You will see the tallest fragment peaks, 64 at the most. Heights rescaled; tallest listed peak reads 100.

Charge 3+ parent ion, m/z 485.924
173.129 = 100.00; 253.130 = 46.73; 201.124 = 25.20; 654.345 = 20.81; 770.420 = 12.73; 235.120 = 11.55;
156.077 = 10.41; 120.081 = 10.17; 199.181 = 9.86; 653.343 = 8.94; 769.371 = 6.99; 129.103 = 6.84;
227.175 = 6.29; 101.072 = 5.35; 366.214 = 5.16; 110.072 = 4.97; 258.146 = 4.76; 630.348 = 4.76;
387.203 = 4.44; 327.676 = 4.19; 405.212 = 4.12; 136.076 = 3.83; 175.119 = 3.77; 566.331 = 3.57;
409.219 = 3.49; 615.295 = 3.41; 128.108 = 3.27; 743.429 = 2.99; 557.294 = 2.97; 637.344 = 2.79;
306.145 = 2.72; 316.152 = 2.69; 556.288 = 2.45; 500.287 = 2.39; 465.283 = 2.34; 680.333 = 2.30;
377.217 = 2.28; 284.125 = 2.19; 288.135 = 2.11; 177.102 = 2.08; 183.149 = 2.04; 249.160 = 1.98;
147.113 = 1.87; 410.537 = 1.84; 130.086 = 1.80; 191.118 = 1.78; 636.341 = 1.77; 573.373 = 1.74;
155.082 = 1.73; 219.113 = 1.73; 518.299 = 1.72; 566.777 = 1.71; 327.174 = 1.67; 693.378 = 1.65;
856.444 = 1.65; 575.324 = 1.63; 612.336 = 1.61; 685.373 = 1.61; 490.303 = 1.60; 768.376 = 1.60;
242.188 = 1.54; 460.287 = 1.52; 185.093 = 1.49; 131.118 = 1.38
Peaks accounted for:
110.07 → H immonium
120.08 → F immonium
175.12 → y1
199.18 → a2
227.18 → b2
409.22 → y3
410.54 → y11(3+)
566.78 → y10(2+)
615.30 → y11(2+)
680.33 → y6
Best hit: LLPLDSHGVDFSR (confidence 45%)
Neutral mass: 1454.750 Da

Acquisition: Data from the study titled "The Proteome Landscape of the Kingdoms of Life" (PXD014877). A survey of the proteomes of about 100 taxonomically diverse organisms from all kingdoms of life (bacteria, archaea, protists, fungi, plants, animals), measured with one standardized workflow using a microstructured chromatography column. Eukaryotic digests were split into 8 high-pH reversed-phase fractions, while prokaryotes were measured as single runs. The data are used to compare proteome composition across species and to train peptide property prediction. Protein cleavage by trypsin. MS instrument: Q Exactive | fragmentation: HCD.